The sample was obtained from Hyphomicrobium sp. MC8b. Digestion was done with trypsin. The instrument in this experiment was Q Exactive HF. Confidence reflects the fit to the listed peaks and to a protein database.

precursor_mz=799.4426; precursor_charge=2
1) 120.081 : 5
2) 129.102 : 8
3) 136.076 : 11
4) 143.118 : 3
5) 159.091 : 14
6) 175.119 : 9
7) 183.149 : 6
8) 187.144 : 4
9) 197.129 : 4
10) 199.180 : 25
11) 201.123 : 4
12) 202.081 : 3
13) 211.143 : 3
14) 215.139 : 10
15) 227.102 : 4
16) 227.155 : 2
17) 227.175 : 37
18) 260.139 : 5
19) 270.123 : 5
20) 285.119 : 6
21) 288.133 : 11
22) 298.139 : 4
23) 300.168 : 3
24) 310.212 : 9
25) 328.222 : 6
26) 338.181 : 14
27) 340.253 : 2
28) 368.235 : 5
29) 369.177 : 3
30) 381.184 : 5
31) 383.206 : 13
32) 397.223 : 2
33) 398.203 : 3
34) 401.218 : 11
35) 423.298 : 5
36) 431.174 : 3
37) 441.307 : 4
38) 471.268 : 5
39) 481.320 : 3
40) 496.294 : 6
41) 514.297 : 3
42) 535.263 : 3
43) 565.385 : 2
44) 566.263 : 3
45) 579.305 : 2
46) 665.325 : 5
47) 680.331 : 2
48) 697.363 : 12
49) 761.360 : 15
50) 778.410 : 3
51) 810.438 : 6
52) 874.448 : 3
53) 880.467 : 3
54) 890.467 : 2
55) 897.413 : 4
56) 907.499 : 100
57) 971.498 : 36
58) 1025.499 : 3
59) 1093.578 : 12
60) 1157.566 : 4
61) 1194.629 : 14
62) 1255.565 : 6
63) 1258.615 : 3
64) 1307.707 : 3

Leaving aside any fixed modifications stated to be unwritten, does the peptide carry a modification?
Yes, the peptide is modified: oxidation on M12.

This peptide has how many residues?
It has 14 residues.

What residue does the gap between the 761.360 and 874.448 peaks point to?
Here the gap is 113.088, a match for leucine or isoleucine (L/I) with its residue mass of 113.084.

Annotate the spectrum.
y1 +R = 175.12, y5 = 535.26, y7 +PE = 761.36, y7^2+ = 381.18, y8 +L = 874.45, y9 +P = 971.50, y10 +W = 1157.57, y11 +T = 1258.62, b2 +IL = 227.18, b4 +IT = 441.31, y5-CH4SO = 471.27, y7-CH4SO = 697.36, y9-CH4SO = 907.50, y10-CH4SO = 1093.58, y11-CH4SO = 1194.63, y12-CH4SO = 1307.71, b4-H2O = 423.30, a2 = 199.18, int. PEA = 298.14, int. LIT-H2O = 310.21, int. LIT = 328.22, int. PEAA = 369.18, int. ITW-H2O = 383.21, int. WPL = 397.22, int. ITW = 401.22, imm(W) = 159.09

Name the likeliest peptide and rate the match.
ILITWPLPEAAM[+15.9949]AR
Probability: 99%

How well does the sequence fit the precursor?
Using the theoretical m/z of 799.4422, one obtains an error of +0.5 ppm.

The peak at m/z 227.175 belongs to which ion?
m/z: 227.175 | Ion: b2 | Description: the first 2 residues (IL), charge 1+

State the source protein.
Lactate dehydrogenase (SAMN04488557_2639, A0A1I7NLZ1, Hyphomicrobium facile), residues 6 to 19 (other genes whose proteins hold it: 1).